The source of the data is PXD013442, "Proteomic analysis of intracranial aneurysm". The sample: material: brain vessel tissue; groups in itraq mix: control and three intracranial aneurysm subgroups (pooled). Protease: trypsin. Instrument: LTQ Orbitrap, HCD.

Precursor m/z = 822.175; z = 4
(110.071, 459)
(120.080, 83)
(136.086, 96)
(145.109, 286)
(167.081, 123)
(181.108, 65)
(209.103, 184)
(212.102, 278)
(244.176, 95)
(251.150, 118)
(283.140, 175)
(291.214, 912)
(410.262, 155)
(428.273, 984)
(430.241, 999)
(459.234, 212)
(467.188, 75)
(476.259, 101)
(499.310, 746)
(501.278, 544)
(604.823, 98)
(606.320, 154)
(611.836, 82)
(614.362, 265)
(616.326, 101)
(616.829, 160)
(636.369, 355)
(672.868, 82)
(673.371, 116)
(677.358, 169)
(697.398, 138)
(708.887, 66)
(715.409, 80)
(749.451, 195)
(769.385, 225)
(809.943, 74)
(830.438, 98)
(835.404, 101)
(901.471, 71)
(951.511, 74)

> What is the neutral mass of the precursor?
Applying (m/z − 1.00728) × 4 yields 3284.671 Da.

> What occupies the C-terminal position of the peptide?
Lysine (K).

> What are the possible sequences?
[iTRAQ4plex]-VADALTN[Deamidated]AVAHVDDMPNALSALSDLHAHK[iTRAQ4plex] (99%)

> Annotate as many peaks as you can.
{"110.071": "imm H", "145.109": "whole tag", "181.108": "int(AH-CO)", "209.103": "int(AH)", "212.102": "int(PN)", "244.176": "b1", "251.150": "int(LH)", "283.140": "int(PNA)", "291.214": "y1", "410.262": "y2-H2O", "428.273": "y2", "430.241": "b3", "467.188": "int(HVDD)", "476.259": "y7(2+)", "499.310": "y3", "501.278": "b4", "604.823": "b11(2+)", "611.836": "y10(2+)", "614.362": "b5", "636.369": "y4", "697.398": "b6-H2O", "715.409": "b6", "749.451": "y5", "769.385": "b14(2+)", "830.438": "b7", "901.471": "b8", "951.511": "y7"}

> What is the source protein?
Hemoglobin subunit alpha (HBA1, P69905), residues 63 to 91.